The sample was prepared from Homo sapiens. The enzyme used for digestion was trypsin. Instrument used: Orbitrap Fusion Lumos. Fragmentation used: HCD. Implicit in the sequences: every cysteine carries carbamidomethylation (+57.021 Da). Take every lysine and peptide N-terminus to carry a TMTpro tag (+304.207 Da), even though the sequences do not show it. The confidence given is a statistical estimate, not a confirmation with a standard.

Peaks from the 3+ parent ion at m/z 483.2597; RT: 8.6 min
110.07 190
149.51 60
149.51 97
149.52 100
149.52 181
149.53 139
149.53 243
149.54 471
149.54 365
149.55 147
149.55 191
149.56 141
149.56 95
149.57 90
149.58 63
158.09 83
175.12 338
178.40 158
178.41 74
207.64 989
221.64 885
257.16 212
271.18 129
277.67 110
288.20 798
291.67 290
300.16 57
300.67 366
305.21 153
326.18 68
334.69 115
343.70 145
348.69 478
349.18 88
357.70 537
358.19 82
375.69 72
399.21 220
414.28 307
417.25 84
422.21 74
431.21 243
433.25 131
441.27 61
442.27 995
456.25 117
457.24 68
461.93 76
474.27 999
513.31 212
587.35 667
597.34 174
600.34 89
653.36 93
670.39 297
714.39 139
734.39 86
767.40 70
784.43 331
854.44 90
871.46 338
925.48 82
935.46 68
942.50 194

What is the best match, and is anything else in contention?
HASNM(+15.99)LGELR [99%]

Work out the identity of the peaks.
immonium H = 110.07; y1-NH3 = 158.09; y1 = 175.12; b1++ = 221.64; b2++ = 257.16; y2-NH3 = 271.18; y2 = 288.20; b3-H2O++ = 291.67; internal LGE = 300.16; b3++ = 300.67; intact tag = 305.21; b4-H2O++ = 348.69; b4-NH3++ = 349.18; b4++ = 357.70; a1 = 414.28; y3 = 417.25; b5-H2O++ = 422.21; b5++ = 431.21; b1 = 442.27; y4-H2O = 456.25; y4-NH3 = 457.24; precursor-CH4SO+++ = 461.93; y4 = 474.27; b2 = 513.31; y5 = 587.35; b3 = 600.34; y6-CH4SO = 670.39; b4 = 714.39; y6 = 734.39; y7-CH4SO = 784.43; y8-CH4SO = 871.46; y8 = 935.46; y9-CH4SO = 942.50

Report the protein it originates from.
Vacuolar protein sorting-associated protein 35 (VPS35, Q96QK1), residues 45 to 54.

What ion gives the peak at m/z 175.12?
It is y1 at m/z 175.12: the last residue (R), charge 1+.

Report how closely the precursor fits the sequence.
Against the calculated m/z of 483.2597, the error is -0.1 ppm.